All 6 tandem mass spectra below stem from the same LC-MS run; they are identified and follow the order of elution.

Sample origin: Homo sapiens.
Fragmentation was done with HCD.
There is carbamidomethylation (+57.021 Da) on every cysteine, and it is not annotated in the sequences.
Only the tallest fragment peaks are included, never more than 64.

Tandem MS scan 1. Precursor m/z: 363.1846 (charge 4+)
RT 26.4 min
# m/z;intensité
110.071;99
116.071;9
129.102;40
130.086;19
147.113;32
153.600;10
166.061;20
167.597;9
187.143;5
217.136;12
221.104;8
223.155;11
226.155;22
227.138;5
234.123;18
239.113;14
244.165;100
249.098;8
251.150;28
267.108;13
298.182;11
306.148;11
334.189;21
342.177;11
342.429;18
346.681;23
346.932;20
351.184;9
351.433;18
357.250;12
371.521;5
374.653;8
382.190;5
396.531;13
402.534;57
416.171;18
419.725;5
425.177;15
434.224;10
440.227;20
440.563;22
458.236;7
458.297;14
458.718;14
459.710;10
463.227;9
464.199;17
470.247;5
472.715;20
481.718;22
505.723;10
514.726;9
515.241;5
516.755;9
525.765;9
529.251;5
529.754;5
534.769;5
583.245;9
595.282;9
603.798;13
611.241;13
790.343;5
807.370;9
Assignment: MIHETNEHTLPK, probability 0.99
PTMs: none
Measured neutral mass: 1448.709 Da
Order not shown by the fragments: N6-E7
Fragment assignments: 244.17 -> y2+, 110.07 -> immonium H, 402.53 -> y10+++, 129.10 -> y1-H2O+, 147.11 -> y1+, 440.56 -> y11+++ isotope, 226.16 -> y2-H2O+, 440.23 -> y11+++, 130.09 -> y1-NH3+, 458.30 -> y4+, 217.14 -> a2+, 357.25 -> y3+, 298.18 -> y5++, 525.77 -> y9-H2O++, 227.14 -> y2-NH3+, 419.73 -> y7++, 382.19 -> b3+, 470.25 -> y8++, 534.77 -> y9++

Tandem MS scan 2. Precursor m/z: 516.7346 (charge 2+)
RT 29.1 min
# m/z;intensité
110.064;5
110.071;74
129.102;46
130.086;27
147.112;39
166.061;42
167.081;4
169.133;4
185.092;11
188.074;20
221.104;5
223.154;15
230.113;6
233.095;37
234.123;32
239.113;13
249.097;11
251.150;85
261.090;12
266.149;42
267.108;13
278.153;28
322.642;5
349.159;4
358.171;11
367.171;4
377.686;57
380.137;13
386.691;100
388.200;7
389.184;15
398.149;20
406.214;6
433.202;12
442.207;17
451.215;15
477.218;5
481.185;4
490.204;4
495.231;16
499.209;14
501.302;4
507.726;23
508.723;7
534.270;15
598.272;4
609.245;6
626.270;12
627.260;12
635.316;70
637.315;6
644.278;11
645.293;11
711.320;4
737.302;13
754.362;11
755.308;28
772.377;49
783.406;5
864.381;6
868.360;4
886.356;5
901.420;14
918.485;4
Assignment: MEHTQQMK, probability 0.99
PTMs: none
Measured neutral mass: 1031.455 Da
Order not shown by the fragments: none
Fragment assignments: 386.69 -> y6++, 110.07 -> immonium H, 635.32 -> y5+, 377.69 -> y6-H2O++, 772.38 -> y6+, 129.10 -> y1-H2O+, 147.11 -> y1+, 233.10 -> a2+, 278.15 -> y2+, 755.31 -> b6+, 130.09 -> y1-NH3+, 507.73 -> precursor-H2O++, 398.15 -> b3+, 442.21 -> y7-H2O++, 495.23 -> internal HTQQ, 534.27 -> y4+, 451.22 -> y7++, 389.18 -> y3-NH3+, 901.42 -> y7+, 267.11 -> internal EH, 380.14 -> b3-H2O+, 737.30 -> b6-H2O+, 239.11 -> internal HT, 627.26 -> b5+, 261.09 -> b2+, 249.10 -> internal EH-H2O, 754.36 -> y6-H2O+, 358.17 -> internal TQQ, 388.20 -> y3-H2O+, 609.25 -> b5-H2O+, 406.21 -> y3+, 230.11 -> internal TQ, 221.10 -> internal HT-H2O, 886.36 -> b7+, 367.17 -> internal HTQ, 481.19 -> b4-H2O+, 349.16 -> internal HTQ-H2O

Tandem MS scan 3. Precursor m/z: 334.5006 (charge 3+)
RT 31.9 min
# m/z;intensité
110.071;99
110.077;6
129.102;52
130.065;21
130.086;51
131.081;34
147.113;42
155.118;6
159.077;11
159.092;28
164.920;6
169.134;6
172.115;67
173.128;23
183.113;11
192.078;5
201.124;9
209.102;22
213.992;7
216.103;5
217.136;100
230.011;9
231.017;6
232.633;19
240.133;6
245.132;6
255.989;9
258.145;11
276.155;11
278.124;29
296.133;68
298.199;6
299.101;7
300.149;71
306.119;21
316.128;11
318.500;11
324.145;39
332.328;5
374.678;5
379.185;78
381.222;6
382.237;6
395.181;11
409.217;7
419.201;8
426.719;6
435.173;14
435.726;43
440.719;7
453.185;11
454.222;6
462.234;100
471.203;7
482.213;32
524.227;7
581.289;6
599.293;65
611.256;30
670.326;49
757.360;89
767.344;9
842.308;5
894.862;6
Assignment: MLSAHWEK, probability 0.99
PTMs: none
Measured neutral mass: 1000.480 Da
Order not shown by the fragments: none
Fragment assignments: 217.14 -> a2+, 462.23 -> y3+, 110.07 -> immonium H, 757.36 -> y6+, 379.19 -> y6++, 300.15 -> y4++, 296.13 -> internal SAH, 599.29 -> y4+, 129.10 -> y1-H2O+, 130.09 -> y1-NH3+, 670.33 -> y5+, 435.73 -> y7++, 147.11 -> y1+, 324.15 -> internal HW, 131.08 -> internal SA-CO, 482.21 -> internal SAHW, 278.12 -> internal SAH-H2O, 159.09 -> immonium W, 173.13 -> internal LS-CO, 209.10 -> internal AH, 395.18 -> internal AHW, 183.11 -> internal LS-H2O, 276.16 -> y2+, 159.08 -> internal SA, 316.13 -> internal WE, 258.15 -> y2-H2O+, 453.19 -> internal HWE, 201.12 -> internal LS, 409.22 -> internal LSAH, 524.23 -> internal AHWE, 245.13 -> b2+, 426.72 -> y7-H2O++

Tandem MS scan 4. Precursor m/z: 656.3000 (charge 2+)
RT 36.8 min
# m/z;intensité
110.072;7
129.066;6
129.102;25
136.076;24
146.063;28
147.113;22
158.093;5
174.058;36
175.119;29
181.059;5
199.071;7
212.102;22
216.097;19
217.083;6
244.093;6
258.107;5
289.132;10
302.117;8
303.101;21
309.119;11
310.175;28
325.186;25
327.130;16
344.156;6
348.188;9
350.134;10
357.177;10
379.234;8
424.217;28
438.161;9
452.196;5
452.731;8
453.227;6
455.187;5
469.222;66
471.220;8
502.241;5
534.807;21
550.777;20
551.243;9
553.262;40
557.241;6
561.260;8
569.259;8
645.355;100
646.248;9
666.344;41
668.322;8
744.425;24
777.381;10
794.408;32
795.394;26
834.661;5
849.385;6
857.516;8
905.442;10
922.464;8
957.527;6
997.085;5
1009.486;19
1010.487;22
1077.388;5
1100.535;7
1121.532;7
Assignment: [Carbamyl]-MQSQQLENYK, probability 0.90
PTMs: carbamylation on the N-terminus
Measured neutral mass: 1310.585 Da
Order not shown by the fragments: M1-Q2
Fragment assignments: 666.34 -> y5+, 553.26 -> y4+, 794.41 -> y6+, 310.18 -> y2+, 424.22 -> y3+, 129.10 -> y1-H2O+, 136.08 -> immonium Y, 147.11 -> y1+, 1010.49 -> y8+ isotope, 1009.49 -> y8+, 777.38 -> y6-NH3+, 905.44 -> y7-NH3+, 357.18 -> internal LEN, 452.73 -> y7-H2O++, 922.46 -> y7+, 344.16 -> internal QSQ, 453.23 -> y7-NH3++

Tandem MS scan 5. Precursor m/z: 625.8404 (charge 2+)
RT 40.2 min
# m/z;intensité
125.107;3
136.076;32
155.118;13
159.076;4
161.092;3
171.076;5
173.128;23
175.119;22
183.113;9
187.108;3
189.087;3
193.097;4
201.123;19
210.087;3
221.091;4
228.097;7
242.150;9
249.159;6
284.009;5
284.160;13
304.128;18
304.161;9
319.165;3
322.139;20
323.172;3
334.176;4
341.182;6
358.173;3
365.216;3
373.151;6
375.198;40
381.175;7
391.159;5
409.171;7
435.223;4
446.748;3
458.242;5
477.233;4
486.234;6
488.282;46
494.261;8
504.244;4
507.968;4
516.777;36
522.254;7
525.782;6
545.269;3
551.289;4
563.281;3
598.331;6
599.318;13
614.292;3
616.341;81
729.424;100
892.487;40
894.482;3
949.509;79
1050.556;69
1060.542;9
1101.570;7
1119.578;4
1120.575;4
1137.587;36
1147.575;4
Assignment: LSTGYLQIAER, probability 0.99
PTMs: none
Measured neutral mass: 1249.666 Da
Order not shown by the fragments: none
Fragment assignments: 729.42 -> y6+, 616.34 -> y5+, 949.51 -> y8+, 1050.56 -> y9+, 488.28 -> y4+, 375.20 -> y3+, 892.49 -> y7+, 516.78 -> y9-H2O++, 1137.59 -> y10+, 136.08 -> immonium Y, 173.13 -> a2+, 175.12 -> y1+, 322.14 -> internal TGY, 201.12 -> b2+, 304.13 -> internal TGY-H2O, 284.16 -> b3-H2O+, 599.32 -> y5-NH3+, 304.16 -> y2+, 183.11 -> b2-H2O+, 242.15 -> internal LQ, 494.26 -> a5+, 409.17 -> internal STGY, 522.25 -> b5+, 598.33 -> y5-H2O+, 341.18 -> b4-H2O+, 525.78 -> y9++, 171.08 -> internal ST-H2O, 504.24 -> b5-H2O+, 334.18 -> internal GYL, 435.22 -> internal TGYL, 221.09 -> internal GY, 193.10 -> internal GY-CO, 159.08 -> internal TG, 1120.58 -> y10-H2O+ isotope, 1119.58 -> y10-H2O+, 189.09 -> internal ST, 446.75 -> y7++, 358.17 -> y3-NH3+, 161.09 -> internal ST-CO, 365.22 -> y6++

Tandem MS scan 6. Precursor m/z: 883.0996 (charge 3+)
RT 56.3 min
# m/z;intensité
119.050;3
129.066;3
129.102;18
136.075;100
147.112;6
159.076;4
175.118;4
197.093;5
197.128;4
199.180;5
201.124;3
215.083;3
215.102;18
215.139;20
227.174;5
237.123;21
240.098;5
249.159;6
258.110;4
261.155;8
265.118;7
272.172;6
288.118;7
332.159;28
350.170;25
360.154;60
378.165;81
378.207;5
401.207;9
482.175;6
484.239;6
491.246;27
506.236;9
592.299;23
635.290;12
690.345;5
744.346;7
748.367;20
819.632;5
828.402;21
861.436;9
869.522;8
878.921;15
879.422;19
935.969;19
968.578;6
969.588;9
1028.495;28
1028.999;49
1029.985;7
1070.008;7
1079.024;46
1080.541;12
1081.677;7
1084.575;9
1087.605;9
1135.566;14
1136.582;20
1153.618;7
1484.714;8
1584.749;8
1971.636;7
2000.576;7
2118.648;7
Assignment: [Acetyl]-ATYLTGELTATSEDYKLLENMNK, probability 0.99
PTMs: acetylation on the N-terminus
Measured neutral mass: 2646.277 Da
Order not shown by the fragments: A1-T2, G6-L8, T11-K16, N20-M21
Fragment assignments: 136.08 -> immonium Y, 378.17 -> b3+, 360.15 -> b3-H2O+, 1029.00 -> y18++ isotope, 1079.02 -> y19++, 1028.50 -> y18++, 491.25 -> b4+, 350.17 -> a3+, 592.30 -> b5+, 237.12 -> internal TY-CO, 828.40 -> y14++, 215.14 -> internal LT, 748.37 -> y6+, 879.42 -> y15++ isotope, 215.10 -> b2+, 129.10 -> y1-H2O+, 878.92 -> y15++, 1135.57 -> y20++, 635.29 -> y5+, 506.24 -> y4+, 861.44 -> y7+, 261.16 -> y2+, 1584.75 -> y13+, 265.12 -> internal TY, 1070.01 -> y19-H2O++, 288.12 -> internal TGE, 147.11 -> y1+, 199.18 -> internal LL-CO, 227.17 -> internal LL, 197.09 -> b2-H2O+, 197.13 -> internal LT-H2O, 159.08 -> internal TG